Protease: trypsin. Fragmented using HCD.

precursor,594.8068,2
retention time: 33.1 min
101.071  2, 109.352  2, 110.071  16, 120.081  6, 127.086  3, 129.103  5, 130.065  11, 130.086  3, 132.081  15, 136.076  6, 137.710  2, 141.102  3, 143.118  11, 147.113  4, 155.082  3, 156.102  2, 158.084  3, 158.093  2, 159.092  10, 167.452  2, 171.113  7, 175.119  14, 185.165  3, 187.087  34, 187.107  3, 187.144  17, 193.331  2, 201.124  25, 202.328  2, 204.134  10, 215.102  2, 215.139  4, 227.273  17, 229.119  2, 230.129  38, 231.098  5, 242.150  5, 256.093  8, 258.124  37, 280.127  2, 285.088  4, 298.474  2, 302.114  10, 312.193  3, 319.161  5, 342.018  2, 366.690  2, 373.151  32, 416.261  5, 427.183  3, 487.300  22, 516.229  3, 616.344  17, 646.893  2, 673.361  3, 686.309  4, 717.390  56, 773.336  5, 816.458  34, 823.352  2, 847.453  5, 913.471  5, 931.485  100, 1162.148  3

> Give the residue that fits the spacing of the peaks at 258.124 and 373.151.
It works out to 115.027, which fits aspartate (D) (residue mass 115.027).

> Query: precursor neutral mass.
Taking the proton mass 1.00728 off the m/z and then multiplying by 2 gives 1187.599 Da.

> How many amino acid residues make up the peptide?
10 residues in total.

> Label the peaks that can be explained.
175.119 is y1, 416.261 is y3, 487.300 is y4, 616.344 is y5, 717.390 is y6, 816.458 is y7, 931.485 is y8, 258.124 is b2, 373.151 is b3, 158.093 is y1-NH3, 913.471 is y8-H2O, 230.129 is a2, 187.107 is internal DV-CO, 201.124 is internal VT, 215.102 is internal DV, 231.098 is internal TE, 242.150 is internal QI, 302.114 is internal WD, 101.071 is imm(Q), 159.092 is imm(W)

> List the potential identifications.
AWDVTEAQIR
Chance of being right: 99%

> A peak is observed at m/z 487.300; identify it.
For m/z 487.300, the assignment is y4: the last 4 residues (AQIR), charge 1+.

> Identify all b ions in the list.
b2 and b3.

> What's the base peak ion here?
The ion at m/z 931.485 is y8, corresponding to the last 8 residues (DVTEAQIR), charge 1+.